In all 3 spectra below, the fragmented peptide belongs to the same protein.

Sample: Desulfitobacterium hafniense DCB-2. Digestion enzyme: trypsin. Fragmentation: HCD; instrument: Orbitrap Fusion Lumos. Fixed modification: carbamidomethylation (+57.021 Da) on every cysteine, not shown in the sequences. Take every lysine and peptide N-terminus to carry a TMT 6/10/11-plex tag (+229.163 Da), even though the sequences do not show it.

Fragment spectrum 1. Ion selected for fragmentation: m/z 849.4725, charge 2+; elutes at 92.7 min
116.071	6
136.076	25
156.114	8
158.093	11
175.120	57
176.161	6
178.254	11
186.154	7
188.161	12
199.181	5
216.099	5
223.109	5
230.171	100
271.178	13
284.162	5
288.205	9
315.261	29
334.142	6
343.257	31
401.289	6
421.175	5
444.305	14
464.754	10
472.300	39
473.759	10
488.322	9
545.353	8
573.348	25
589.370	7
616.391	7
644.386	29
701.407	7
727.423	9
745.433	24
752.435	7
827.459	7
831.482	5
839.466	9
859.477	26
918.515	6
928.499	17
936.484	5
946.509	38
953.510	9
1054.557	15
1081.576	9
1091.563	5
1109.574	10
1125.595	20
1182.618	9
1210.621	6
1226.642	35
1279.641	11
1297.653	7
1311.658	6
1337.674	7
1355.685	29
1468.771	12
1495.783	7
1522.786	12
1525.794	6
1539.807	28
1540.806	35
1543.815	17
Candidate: LETATNSYTSLLR
Confidence: confident
Assigned peaks:
- y1, 175.120
- y2, 288.205
- y3, 401.289
- y4, 488.322
- y5, 589.370
- y6, 752.435
- y7, 839.466
- y8, 953.510
- y9, 1054.557
- y10, 1125.595
- y11, 1226.642
- y12, 1355.685
- b1, 343.257
- b2, 472.300
- b3, 573.348
- b4, 644.386
- b5, 745.433
- b6, 859.477
- b7, 946.509
- b8, 1109.574
- b9, 1210.621
- b10, 1297.653
- y1-NH3, 158.093
- y2-NH3, 271.178
- y8-NH3, 936.484
- y12-H2O, 1337.674
- b5-H2O, 727.423
- b7-H2O, 928.499
- b8-H2O, 1091.563
- b10-H2O, 1279.641
- a1, 315.261
- a2, 444.305
- a3, 545.353
- a4, 616.391
- a6, 831.482
- a7, 918.515
- a8, 1081.576
- internal-TN, 216.099
- immonium Y, 136.076
- whole tag, 230.171

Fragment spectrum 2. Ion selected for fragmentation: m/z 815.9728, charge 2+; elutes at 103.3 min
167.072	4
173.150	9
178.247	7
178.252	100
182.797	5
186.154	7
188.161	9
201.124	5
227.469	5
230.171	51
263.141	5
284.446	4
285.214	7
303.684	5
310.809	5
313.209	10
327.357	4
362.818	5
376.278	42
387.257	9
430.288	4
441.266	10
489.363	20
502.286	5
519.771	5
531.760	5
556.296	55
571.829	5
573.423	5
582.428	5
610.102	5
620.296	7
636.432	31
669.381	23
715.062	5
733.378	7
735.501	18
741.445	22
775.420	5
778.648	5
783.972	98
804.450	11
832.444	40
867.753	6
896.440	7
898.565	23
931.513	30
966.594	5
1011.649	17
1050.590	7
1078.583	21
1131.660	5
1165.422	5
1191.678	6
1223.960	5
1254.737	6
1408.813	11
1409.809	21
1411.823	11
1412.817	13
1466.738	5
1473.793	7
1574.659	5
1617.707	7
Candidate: M[+15.9949]QDIYVFLK
Confidence: confident
Assigned peaks:
- y1, 376.278
- y2, 489.363
- y3, 636.432
- y4, 735.501
- y5, 898.565
- y6, 1011.649
- y8, 1254.737
- b3, 620.296
- b4, 733.378
- b5, 896.440
- b2-CH4SO, 441.266
- b3-CH4SO, 556.296
- b4-CH4SO, 669.381
- b5-CH4SO, 832.444
- b6-CH4SO, 931.513
- b7-CH4SO, 1078.583
- prec-CH4SO 2+, 783.972
- whole tag, 230.171

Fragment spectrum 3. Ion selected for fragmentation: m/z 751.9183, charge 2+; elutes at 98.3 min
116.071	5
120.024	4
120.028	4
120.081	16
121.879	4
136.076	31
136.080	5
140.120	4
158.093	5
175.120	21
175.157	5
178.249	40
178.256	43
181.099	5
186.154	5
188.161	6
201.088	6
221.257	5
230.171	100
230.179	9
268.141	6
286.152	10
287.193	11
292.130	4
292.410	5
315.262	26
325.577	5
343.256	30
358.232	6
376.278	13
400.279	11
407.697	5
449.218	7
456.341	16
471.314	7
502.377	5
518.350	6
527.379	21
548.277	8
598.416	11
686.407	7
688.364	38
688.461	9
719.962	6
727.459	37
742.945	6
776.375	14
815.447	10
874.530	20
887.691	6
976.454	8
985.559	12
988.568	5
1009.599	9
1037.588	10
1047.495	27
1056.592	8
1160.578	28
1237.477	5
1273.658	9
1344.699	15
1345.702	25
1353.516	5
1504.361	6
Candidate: ILAAEFYYQR
Confidence: confident
Assigned peaks:
- y1, 175.120
- y5, 776.375
- y7, 976.454
- y8, 1047.495
- y9, 1160.578
- b1, 343.256
- b2, 456.341
- b3, 527.379
- b4, 598.416
- b5, 727.459
- b6, 874.530
- b7, 1037.588
- y1-NH3, 158.093
- y2-NH3, 286.152
- y3-NH3, 449.218
- a1, 315.262
- a7, 1009.599
- immonium F, 120.081
- immonium Y, 136.076
- whole tag, 230.171

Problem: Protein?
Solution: Nucleotidyl transferase AbiEii/AbiGii toxin family protein (Dhaf_4654, B8FXQ0).

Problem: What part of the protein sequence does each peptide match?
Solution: LETATNSYTSLLR (90-102), ILAAEFYYQR (198-207), MQDIYVFLK (285-293).

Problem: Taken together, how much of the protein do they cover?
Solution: 10% of the sequence (32 out of 335 residues).